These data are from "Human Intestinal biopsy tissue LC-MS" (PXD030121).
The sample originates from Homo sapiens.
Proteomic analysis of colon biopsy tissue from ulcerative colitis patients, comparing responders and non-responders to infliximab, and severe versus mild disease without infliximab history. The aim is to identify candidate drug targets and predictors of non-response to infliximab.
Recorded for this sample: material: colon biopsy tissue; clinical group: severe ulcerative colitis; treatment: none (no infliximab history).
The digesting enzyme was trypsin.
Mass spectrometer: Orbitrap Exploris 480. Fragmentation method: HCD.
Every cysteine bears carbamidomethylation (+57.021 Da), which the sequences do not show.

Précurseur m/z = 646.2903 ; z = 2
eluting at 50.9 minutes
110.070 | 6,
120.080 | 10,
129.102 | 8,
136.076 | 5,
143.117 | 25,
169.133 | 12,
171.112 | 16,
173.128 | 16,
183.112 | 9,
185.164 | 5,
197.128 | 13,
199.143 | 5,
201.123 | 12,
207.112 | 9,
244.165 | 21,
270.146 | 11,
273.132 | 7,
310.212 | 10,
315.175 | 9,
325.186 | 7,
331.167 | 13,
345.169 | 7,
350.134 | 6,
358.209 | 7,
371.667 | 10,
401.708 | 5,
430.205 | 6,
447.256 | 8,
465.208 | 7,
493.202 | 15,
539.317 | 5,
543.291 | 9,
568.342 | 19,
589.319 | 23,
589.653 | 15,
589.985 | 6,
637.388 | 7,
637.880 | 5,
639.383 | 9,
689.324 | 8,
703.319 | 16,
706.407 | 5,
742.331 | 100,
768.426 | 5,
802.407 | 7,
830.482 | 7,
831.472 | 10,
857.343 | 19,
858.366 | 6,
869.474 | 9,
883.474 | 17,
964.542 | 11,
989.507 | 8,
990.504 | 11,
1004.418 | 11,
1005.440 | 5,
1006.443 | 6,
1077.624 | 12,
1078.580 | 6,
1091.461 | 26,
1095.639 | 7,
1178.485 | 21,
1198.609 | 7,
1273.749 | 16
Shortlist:
1) LSSFDPCFYR	90%
Elemental formula: C59H82N14O17S; Calculated mass: 1290.5703 Da; Mass error: -3.3 ppm; Explained intensity: 34%; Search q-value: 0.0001; Species: Homo sapiens; Residues the ladder does not order: P6-R10
Marked peaks:
120.080  immonium F
136.076  immonium Y
173.128  a2
183.112  b2-18
201.123  b2
270.146  b3-18
350.134  int(SFD)
371.667  y5^2
742.331  y5
857.343  y6
1004.418  y7
1091.461  y8
1178.485  y9